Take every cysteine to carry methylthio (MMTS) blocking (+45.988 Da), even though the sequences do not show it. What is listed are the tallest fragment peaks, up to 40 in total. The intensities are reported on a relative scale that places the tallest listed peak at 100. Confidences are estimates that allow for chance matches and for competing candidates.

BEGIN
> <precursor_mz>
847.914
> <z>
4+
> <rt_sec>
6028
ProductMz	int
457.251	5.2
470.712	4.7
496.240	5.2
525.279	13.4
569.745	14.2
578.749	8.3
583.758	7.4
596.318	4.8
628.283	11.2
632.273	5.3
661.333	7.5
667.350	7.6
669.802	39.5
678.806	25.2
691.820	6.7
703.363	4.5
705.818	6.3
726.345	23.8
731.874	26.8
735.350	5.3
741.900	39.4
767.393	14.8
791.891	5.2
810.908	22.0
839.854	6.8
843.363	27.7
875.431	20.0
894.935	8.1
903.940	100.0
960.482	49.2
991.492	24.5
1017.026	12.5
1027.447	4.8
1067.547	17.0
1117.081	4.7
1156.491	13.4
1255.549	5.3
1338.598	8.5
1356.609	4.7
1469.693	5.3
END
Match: HIESFGGDPSQ(deam)VTLIGESAGAASATSHLAAPGSHK
Probability: 90%
Elemental formula: C145H226N42O52 | Monoisotopic mass: 3387.6331 Da | Share of listed intensity explained: 82% | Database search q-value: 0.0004 | Protein match: Carboxylic ester hydrolase (ACE-1, F6LW93) | Observed mass: 3387.627 Da
Peak annotations: 525.28 y5 | 596.32 y6 | 667.35 y7 | 703.36 y15 2+ | 731.87 y16 2+ | 767.39 y17 2+ | 810.91 y18 2+ | 875.43 y19 2+ | 903.94 y20 2+ | 960.48 y21 2+ | 1017.03 y22 2+ | 1067.55 y23 2+ | 1117.08 y24 2+ | 843.36 b8 | 470.71 b9 2+ | 1027.45 b10 | 1156.49 b11 | 578.75 b11 2+ | 1255.55 b12 | 628.28 b12 2+ | 1356.61 b13 | 678.81 b13 2+ | 1469.69 b14 | 735.35 b14 2+ | 791.89 b15 2+ | 894.94 y20-H2O 2+ | 569.75 b11-H2O 2+ | 1338.60 b13-H2O | 669.80 b13-H2O 2+ | 726.35 b14-H2O 2+

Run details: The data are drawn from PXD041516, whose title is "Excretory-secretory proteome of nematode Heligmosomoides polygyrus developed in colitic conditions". The sample comes from Heligmosomoides polygyrus bakeri. The sample: material: excretory-secretory products; time: L4 stage (6 days post infection). The digestion used trypsin. Tandem mass spectra were obtained on LTQ Orbitrap Elite.